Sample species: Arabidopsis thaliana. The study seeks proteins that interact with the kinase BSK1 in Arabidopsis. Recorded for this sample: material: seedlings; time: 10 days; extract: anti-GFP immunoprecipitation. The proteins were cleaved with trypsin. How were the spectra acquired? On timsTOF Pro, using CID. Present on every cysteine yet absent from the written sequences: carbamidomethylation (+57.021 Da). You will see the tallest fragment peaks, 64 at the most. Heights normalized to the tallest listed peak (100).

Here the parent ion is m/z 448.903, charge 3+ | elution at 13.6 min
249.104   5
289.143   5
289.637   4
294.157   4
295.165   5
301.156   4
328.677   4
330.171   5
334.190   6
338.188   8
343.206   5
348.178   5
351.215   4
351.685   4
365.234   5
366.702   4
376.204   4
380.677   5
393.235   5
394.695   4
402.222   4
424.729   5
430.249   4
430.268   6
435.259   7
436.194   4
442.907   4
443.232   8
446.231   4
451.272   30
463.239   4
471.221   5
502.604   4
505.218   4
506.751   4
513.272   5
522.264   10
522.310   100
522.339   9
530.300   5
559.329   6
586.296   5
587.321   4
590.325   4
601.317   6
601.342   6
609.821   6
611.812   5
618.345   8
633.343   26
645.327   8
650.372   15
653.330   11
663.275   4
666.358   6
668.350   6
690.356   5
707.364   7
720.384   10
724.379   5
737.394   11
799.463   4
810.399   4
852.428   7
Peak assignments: y(3)+ 451.272, y(4)+ 522.310, y(5)+ 650.372, y(6)+ 737.394, y(7)+ 852.428, b(6)++ 348.178, y(5)-NH3+ 633.343, y(6)-NH3+ 720.384, b(2)-NH3+ 249.104, b(3)-H2O+ 376.204, prec-H2O+++ 442.907, prec-NH3+++ 443.232
Top candidate: HQKVDSQAYLR 99%
PTMs: none
Molecular formula: C58H93N19O18
Intensity explained: 45%
Cleavages seen: 5 of 10
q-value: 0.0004